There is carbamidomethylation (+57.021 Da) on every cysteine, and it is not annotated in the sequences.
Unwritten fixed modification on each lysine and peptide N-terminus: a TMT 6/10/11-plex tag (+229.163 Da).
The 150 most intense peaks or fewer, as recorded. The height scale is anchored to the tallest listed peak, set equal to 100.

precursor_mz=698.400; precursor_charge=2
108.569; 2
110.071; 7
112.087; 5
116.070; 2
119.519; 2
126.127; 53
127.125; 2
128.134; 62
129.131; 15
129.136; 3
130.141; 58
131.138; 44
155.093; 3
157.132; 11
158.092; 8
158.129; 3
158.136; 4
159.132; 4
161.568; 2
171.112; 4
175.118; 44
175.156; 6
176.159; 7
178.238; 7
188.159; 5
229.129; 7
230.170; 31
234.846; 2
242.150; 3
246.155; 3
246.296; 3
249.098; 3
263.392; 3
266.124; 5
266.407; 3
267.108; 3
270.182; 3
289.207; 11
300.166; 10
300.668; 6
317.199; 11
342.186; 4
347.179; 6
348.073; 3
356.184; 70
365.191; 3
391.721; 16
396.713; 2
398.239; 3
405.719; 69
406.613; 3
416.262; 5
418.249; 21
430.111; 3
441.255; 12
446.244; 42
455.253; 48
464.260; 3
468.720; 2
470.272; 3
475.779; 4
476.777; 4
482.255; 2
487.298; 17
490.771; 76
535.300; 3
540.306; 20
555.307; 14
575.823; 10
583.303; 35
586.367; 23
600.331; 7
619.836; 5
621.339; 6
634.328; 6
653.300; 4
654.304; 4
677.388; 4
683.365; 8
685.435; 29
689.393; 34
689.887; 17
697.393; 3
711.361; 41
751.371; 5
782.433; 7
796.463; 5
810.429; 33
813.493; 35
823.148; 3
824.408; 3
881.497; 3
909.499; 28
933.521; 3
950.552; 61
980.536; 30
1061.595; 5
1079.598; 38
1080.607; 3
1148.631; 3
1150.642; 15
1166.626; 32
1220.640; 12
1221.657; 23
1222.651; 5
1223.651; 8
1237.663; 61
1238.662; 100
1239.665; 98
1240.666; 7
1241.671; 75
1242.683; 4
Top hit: SEHQVVAVAAR
Confidence in the match: very high
Mods: only the fixed ones | Chemical formula: C57[13C]4H103N18[15N]O18 | Calculated monoisotopic mass: 1394.7833 Da | Intensity explained: 63% | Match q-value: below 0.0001 | Order not shown by the fragments: none
Ion assignments: 110.07 immonium H, 112.09 immonium R-17, 126.13 reporter, 127.13 reporter, 128.13 reporter, 129.13 reporter, 129.14 reporter, 130.14 reporter, 131.14 reporter, 158.09 y1-17, 171.11 internal-VA, 175.12 y1, 229.13 y2-17, 230.17 whole tag, 242.15 internal-AVA, 246.16 y2, 249.10 internal-EH-18, 266.12 internal-HQ, 267.11 internal-EH, 270.18 internal-VVA, 289.21 a1, 300.17 y3-17, 317.20 b1, 365.19 internal-HQV, 396.71 b5-18^2, 398.24 internal-QVVA, 405.72 b5^2, 416.26 y4, 418.25 a2, 446.24 b2, 455.25 b6^2, 464.26 internal-HQVV, 470.27 y5-17, 475.78 y9^2, 482.26 b7-17^2, 487.30 y5, 490.77 b7^2, 540.31 b8^2, 555.31 a3, 575.82 b9^2, 583.30 b3, 586.37 y6, 683.37 a4, 685.44 y7, 689.39 prec-18^2, 711.36 b4, 782.43 a5, 796.46 y8-17, 810.43 b5, 813.49 y8, 881.50 a6, 909.50 b6, 933.52 y9-17, 950.55 y9, 980.54 b7, 1061.60 b8-18, 1079.60 b8, 1080.61 b8 iso1, 1150.64 b9

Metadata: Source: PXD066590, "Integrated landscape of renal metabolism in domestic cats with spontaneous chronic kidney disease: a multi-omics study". Sample species: Felis catus. Sample conditions: material: kidney medulla. The digest was prepared with trypsin. Instrument for these spectra: Orbitrap Fusion Lumos.